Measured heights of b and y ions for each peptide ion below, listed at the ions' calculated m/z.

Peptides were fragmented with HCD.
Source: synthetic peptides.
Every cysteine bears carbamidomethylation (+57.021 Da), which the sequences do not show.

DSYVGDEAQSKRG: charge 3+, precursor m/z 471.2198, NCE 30
203.07 9 b(2)
232.14 2 y(2)
323.69 4 y(6)^2
360.24 2 y(3)
366.13 7 b(3)
388.21 10 y(7)^2
445.72 9 y(8)^2
447.27 10 y(4)
474.23 100 y(9)^2
523.76 66 y(10)^2
575.33 8 y(5)
605.30 27 y(11)^2
646.36 8 y(6)
648.81 2 y(12)^2
775.41 5 y(7)
890.43 2 y(8)
947.45 14 y(9)

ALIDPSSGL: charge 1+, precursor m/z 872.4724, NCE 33
185.13 14 b(2)
189.12 3 y(2)
276.16 8 y(3)
363.19 6 y(4)
413.24 8 b(4)
460.24 100 y(5)
510.29 7 b(5)
575.27 23 y(6)
684.36 4 b(7)

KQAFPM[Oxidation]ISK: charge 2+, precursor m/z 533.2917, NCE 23
147.11 9 y(1)
234.14 20 y(2)
257.16 10 b(2)
328.20 6 b(3)
347.23 4 y(3)
460.24 31 b(8)^2
469.24 20 y(8)^2
475.27 17 b(4)
591.32 44 y(5)
719.35 8 b(6)
738.39 21 y(6)
809.42 93 y(7)
832.44 18 b(7)
919.47 17 b(8)
937.48 100 y(8)

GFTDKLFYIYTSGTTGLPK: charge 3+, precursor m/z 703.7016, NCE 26
147.11 5 y(1)
205.10 5 b(2)
244.17 60 y(2)
306.14 1 b(3)
357.25 5 y(3)
414.27 7 y(4)
431.24 12 y(9)^2
486.74 10 b(8)^2
512.77 11 y(10)^2
515.32 8 y(5)
543.29 12 b(9)^2
549.27 5 b(5)
616.37 14 y(6)
624.82 6 b(10)^2
662.35 11 b(6)
673.39 69 y(7)
675.34 13 b(11)^2
760.42 100 y(8)
809.42 25 b(7)
861.47 94 y(9)
876.93 1 b(16)^2
953.00 7 y(17)^2
972.48 85 b(8)
1024.53 57 y(10)
1026.54 8 y(18)^2
1085.57 81 b(9)
1137.61 6 y(11)
1248.63 12 b(10)

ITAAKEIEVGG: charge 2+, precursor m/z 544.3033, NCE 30
133.06 56 y(2)
215.14 71 b(2)
232.13 34 y(3)
286.18 15 b(3)
357.21 9 b(4)
428.74 13 b(8)^2
487.76 10 y(10)^2
614.35 21 b(6)
727.43 19 b(7)
731.39 16 y(7)
802.43 17 y(8)
856.48 100 b(8)
873.47 79 y(9)
955.55 23 b(9)
974.52 27 y(10)

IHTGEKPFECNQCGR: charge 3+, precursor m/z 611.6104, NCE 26
251.15 49 b(2)
352.20 5 b(3)
392.17 3 y(3)
397.66 3 y(6)^2
520.23 3 y(4)
584.24 6 y(9)^2
600.28 5 b(10)^2
634.27 3 y(5)
648.28 4 y(10)^2
741.32 16 y(12)^2
791.84 100 y(13)^2
794.30 6 y(6)
860.37 3 y(14)^2
923.35 4 y(7)
1070.41 2 y(8)
1167.47 14 y(9)

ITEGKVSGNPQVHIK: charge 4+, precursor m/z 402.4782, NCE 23
147.11 9 y(1)
199.13 1 y(3)^2
215.14 17 b(2)
248.67 1 y(4)^2
260.20 9 y(2)
361.22 100 y(6)^2
397.26 12 y(3)
402.90 3 y(11)^3
418.24 3 y(7)^2
421.91 7 y(12)^3
443.74 2 b(9)^2
446.75 2 y(8)^2
464.92 17 y(13)^3
487.60 3 b(14)^3
490.27 9 y(9)^2
492.26 1 b(10)^2
496.32 27 y(4)
498.61 94 y(14)^3
529.30 1 b(5)
539.80 6 y(10)^2
603.85 2 y(11)^2
632.36 51 y(12)^2
674.35 4 b(13)^2
696.88 9 y(13)^2
721.44 33 y(6)
886.46 2 b(9)
979.53 2 y(9)

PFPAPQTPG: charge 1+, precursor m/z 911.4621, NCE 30
173.09 12 y(2)
245.13 48 b(2)
274.14 32 y(3)
342.18 19 b(3)
413.22 31 b(4)
499.25 100 y(5)
667.34 59 y(7)
739.38 24 b(7)
814.41 13 y(8)

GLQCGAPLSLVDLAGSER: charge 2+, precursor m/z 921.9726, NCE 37
171.11 8 b(2)
175.12 9 y(1)
299.17 11 b(3)
304.16 2 y(2)
391.19 2 y(3)
448.22 10 y(4)
459.20 7 b(4)
519.25 10 y(5)
587.26 3 b(6)
632.34 43 y(6)
747.36 13 y(7)
846.43 12 y(8)
959.52 8 y(9)
1046.55 21 y(10)
1159.63 6 y(11)
1256.68 100 y(12)
1327.72 8 y(13)
1384.74 17 y(14)
1544.77 9 y(15)

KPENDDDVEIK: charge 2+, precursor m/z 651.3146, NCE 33
147.11 86 y(1)
226.15 27 b(2)
260.20 93 y(2)
355.20 7 b(3)
389.24 15 y(3)
407.66 5 b(7)^2
457.20 3 b(8)^2
469.24 5 b(4)
488.31 40 y(4)
578.26 4 b(10)^2
584.27 15 b(5)
587.27 66 y(10)^2
603.33 15 y(5)
699.29 9 b(6)
718.36 29 y(6)
814.32 45 b(7)
833.39 16 y(7)
913.39 34 b(8)
947.43 34 y(8)
1042.43 100 b(9)
1076.47 28 y(9)
1155.52 25 b(10)
1173.53 62 y(10)

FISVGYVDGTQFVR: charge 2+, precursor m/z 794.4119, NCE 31
175.12 25 y(1)
261.16 44 b(2)
274.19 4 y(2)
348.19 27 b(3)
421.26 7 y(3)
504.28 1 b(5)
549.31 5 y(4)
650.36 4 y(5)
707.38 78 y(6)
822.41 59 y(7)
921.48 49 y(8)
1084.54 28 y(9)
1141.56 100 y(10)
1240.63 21 y(11)
1327.66 58 y(12)

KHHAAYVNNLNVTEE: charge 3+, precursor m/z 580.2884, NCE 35
148.06 100 y(1)
266.16 11 b(2)
277.10 13 y(2)
354.68 9 b(6)^2
378.15 7 y(3)
403.22 7 b(3)
404.22 11 b(7)^2
461.24 21 b(8)^2
474.26 7 b(4)
518.26 77 b(9)^2
545.29 18 b(5)
574.80 39 b(10)^2
631.82 48 b(11)^2
681.36 13 b(12)^2
708.36 15 b(6)
731.88 8 b(13)^2
807.43 13 b(7)
921.47 9 b(8)
1035.51 9 b(9)
1148.60 6 b(10)
1262.64 3 b(11)